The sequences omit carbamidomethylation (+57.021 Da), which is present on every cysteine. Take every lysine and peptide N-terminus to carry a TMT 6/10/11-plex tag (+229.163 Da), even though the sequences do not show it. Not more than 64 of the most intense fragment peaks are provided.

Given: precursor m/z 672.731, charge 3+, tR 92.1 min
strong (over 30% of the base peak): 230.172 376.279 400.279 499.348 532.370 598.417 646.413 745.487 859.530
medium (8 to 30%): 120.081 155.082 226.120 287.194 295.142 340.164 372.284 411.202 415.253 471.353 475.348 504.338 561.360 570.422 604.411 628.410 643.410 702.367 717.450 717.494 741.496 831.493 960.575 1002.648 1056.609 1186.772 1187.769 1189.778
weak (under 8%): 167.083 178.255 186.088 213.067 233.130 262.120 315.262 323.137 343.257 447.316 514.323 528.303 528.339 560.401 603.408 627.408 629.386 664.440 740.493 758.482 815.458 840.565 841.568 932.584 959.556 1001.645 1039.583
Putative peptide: GIVVFNTPGANANGVK (0.99)
PTMs: only the fixed ones
Cleavages seen: 14 of 15
Source protein: D-3-phosphoglycerate dehydrogenase (Dhaf_4578, B8FWT1)
Position in protein: 72-87
Residues the ladder does not order: G9-A10
Identified fragments:
120.08	immonium F
155.08	internal-PG
186.09	internal-AN
226.12	internal-PGA
230.17	whole tag
262.12	internal-FN
287.19	b1
340.16	internal-PGAN
372.28	a2
376.28	y1
400.28	b2
411.20	internal-PGANA
471.35	a3
475.35	y2
499.35	b3
532.37	y3
570.42	a4
598.42	b4
629.39	y4-NH3
646.41	y4
717.45	y5
717.49	a5
745.49	b5
831.49	y6
859.53	b6
932.58	a7
959.56	y8
960.58	b7
1039.58	y9-NH3
1056.61	y9
Probably mixed in: IGNLIVQK (2+), giving y2 504.34, b3 514.32, y3 603.41, b4 627.41, b5 740.49

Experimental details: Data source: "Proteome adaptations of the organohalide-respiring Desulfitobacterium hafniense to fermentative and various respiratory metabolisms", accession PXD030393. Sampled organism(s): Desulfitobacterium hafniense DCB-2. Sample details: strain: DCB-2; material: cells; extract: OFF-Gel peptide fraction; fraction: 12. Enzymatic digestion was performed using trypsin. The instrument was Orbitrap Fusion Lumos, and the fragmentation method was HCD.